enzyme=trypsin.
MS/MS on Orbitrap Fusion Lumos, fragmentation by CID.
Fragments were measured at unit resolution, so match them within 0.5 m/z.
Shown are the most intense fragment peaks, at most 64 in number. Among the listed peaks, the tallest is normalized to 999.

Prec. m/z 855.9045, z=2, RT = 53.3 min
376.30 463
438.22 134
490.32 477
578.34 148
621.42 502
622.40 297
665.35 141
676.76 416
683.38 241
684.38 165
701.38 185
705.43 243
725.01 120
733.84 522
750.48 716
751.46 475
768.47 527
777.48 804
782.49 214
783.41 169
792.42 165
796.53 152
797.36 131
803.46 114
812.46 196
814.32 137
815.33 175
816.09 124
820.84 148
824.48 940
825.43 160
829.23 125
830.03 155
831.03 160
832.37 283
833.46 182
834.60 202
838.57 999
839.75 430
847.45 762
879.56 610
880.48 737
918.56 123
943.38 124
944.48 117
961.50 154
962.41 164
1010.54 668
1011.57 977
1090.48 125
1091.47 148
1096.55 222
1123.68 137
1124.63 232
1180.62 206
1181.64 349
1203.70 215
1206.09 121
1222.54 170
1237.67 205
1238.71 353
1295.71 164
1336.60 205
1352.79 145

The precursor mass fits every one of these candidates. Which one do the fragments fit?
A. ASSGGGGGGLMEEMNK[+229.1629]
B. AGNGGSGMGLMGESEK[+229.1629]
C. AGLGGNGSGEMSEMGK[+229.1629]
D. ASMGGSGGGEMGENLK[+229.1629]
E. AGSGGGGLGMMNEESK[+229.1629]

It is A, ASSGGGGGGLMEEMNK[+229.1629]. Matched b and y ions stand at 16 for A, 3 for B, 3 for C, 3 for D and 2 for E.

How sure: firm, 99%
Peak assignments:
750.48 y4
1010.54 y6
879.56 y5
733.84 y13++
621.42 y3
490.32 y2
376.30 y1
676.76 y11++
832.37 b11
683.38 b10-H2O
1180.62 y8
1237.67 y9
701.38 b10
833.46 b11 isotope
961.50 b12
1123.68 y7
814.32 b11-H2O
1090.48 b13
943.38 b12-H2O